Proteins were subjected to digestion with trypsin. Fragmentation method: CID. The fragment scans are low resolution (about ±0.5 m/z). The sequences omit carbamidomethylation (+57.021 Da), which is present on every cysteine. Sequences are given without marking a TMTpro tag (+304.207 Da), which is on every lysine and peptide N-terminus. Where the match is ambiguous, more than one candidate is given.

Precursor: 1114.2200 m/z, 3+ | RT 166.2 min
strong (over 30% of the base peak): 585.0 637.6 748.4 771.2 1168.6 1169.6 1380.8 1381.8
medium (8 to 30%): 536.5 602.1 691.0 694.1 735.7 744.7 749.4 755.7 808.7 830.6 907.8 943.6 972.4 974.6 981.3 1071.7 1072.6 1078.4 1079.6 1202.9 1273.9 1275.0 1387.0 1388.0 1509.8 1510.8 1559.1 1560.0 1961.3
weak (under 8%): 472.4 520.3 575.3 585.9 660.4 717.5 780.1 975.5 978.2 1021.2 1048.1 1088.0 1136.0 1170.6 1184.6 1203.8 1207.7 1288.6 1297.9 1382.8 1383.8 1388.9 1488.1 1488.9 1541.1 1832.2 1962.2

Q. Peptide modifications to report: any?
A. No, nothing to report.

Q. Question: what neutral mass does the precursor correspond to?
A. 3339.638 Da [(m/z − 1.00728) × 3].

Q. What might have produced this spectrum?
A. NLQGLLQMAITAGSEEPDPPPEPMSEER
How sure: 0.99
Alternatives: none

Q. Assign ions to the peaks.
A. {"y4": 520.3, "y9^2 or b7^2": 536.5, "y10^2": 585.0, "b8^2": 602.1, "b9^2": 637.6, "b3": 660.4, "y12^2": 691.0, "b10^2": 694.1, "b4": 717.5, "b11^2": 744.7, "y6": 748.4, "y6 M+1": 749.4, "y13^2": 755.7, "b13^2": 808.7, "b5": 830.6, "b15-H2O^2": 907.8, "b6": 943.6, "b16-H2O^2": 972.4, "y8": 974.6, "y8 M+1": 975.5, "y18^2": 978.2, "b16^2": 981.3, "y9 or b7": 1071.7, "b18-H2O^2": 1078.4, "y10": 1168.6, "y10 M+1": 1169.6, "b8": 1202.9, "b8 M+1": 1203.8, "b9": 1273.9, "b9 M+1": 1275.0, "y12": 1380.8, "y12 M+1": 1381.8, "b10": 1387.0, "b10 M+1": 1388.0, "b11": 1488.1, "b11 M+1": 1488.9, "y13": 1509.8, "y13 M+1": 1510.8, "b12-H2O": 1541.1, "b12": 1559.1, "b12 M+1": 1560.0, "b15": 1832.2, "b16": 1961.3, "b16 M+1": 1962.2}

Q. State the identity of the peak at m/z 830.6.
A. The peak at m/z 830.6 belongs to b5, i.e. the first 5 residues (NLQGL), charge 1+.

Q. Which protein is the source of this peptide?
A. Hsp70-binding protein 1 (HSPBP1, Q9NZL4), residues 44 to 71.